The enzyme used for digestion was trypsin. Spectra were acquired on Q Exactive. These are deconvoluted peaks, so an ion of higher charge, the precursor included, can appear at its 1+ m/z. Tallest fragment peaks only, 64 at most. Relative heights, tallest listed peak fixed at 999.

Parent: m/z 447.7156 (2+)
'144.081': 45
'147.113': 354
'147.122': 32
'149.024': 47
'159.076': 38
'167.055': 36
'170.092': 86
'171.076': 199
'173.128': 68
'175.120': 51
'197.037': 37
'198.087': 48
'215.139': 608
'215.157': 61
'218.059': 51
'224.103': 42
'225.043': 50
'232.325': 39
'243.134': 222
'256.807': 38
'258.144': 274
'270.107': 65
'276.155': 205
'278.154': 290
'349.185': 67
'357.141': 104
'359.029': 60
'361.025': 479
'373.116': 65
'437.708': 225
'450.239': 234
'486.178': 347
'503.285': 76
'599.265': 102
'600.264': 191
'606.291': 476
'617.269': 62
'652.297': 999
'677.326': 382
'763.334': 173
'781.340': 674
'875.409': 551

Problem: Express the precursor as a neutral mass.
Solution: The calculation (m/z − 1.00728) × 2 returns 893.417 Da.

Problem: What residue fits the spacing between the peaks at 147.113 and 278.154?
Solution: The difference is 131.041, which corresponds to methionine (M), residue mass 131.040.

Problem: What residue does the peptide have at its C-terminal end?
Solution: K, that is, lysine.

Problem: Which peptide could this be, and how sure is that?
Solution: LESDTAMK
Certainty: firm, 99%

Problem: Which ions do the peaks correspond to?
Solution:
y1 147.113
y2 278.154
y4 450.239
y6 652.297
y7 781.340
b2 243.134
y7-H2O 763.334
b6-H2O 599.265
a2 215.139

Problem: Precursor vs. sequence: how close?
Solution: Taking 447.7155 as the calculated m/z, the error equals +0.2 ppm.

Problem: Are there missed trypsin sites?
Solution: It has none.

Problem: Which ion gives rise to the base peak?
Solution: The identity of the m/z 652.297 peak is y6: the last 6 residues (SDTAMK), charge 1+.